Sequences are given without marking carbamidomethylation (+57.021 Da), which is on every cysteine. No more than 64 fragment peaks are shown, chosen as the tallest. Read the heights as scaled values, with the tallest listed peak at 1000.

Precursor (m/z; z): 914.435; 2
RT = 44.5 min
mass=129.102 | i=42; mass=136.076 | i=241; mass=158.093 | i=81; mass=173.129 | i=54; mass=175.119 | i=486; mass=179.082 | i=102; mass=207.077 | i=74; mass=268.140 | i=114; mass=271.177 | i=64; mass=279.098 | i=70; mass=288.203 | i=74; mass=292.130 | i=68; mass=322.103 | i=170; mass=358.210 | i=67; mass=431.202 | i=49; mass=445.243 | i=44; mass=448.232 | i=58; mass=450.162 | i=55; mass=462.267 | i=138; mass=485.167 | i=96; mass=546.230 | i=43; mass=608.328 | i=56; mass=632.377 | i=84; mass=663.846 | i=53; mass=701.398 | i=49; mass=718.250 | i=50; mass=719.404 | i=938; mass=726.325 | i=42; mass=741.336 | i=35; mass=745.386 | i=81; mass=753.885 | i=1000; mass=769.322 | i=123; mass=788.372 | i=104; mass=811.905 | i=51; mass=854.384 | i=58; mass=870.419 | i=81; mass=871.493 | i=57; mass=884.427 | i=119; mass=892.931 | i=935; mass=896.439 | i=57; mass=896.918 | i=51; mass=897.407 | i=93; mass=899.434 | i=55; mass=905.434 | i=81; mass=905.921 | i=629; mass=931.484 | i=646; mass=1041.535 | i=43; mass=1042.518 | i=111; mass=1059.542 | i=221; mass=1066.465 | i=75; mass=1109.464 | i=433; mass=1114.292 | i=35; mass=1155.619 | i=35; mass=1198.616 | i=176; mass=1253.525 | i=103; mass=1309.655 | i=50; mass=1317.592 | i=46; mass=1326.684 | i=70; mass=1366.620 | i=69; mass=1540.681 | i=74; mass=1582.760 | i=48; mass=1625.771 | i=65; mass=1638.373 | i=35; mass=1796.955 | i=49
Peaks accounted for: {"753.89": "y13^2", "719.40": "y7", "931.48": "y9", "905.92": "prec-NH3^2", "175.12": "y1", "1109.46": "b8", "136.08": "imm(Y)", "1059.54": "y10", "1198.62": "y11-NH3", "322.10": "b2", "462.27": "y4", "769.32": "b5", "1042.52": "y10-NH3", "1253.53": "b10", "179.08": "a1", "485.17": "b3", "632.38": "y6", "158.09": "y1-NH3", "905.43": "prec-H2O^2", "288.20": "y2", "207.08": "b1", "1326.68": "y12-NH3", "279.10": "int(DY)", "292.13": "int(YQ)", "358.21": "y3-NH3", "271.18": "y2-NH3", "448.23": "int(YQR)", "608.33": "y11^2", "663.85": "y12-NH3^2", "701.40": "y7-H2O", "445.24": "y4-NH3", "1041.54": "y10-H2O", "546.23": "b8-H2O^2", "741.34": "a5"}
Match: [Carbamyl]-YDYQRQPDSGISSIR 99%
Modifications: carbamylation on the N-terminus
Molecular formula: C77H118N24O28
Calculated monoisotopic mass: 1826.8547 Da
Bonds covered: 12 of 14
Species: Homo sapiens
Observed mass: 1826.855 Da
Stretches of unproven order: P7-D8

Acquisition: This sample is of Homo sapiens origin. Sample conditions: clinical group: histologically normal; time: fetal; material: ovary; extract: basic reversed-phase peptide fractionation; method: basic reversed-phase fractionation, LTQ Orbitrap Elite; fraction: 14. Proteolysis was carried out with trypsin. Fragmentation was carried out by HCD.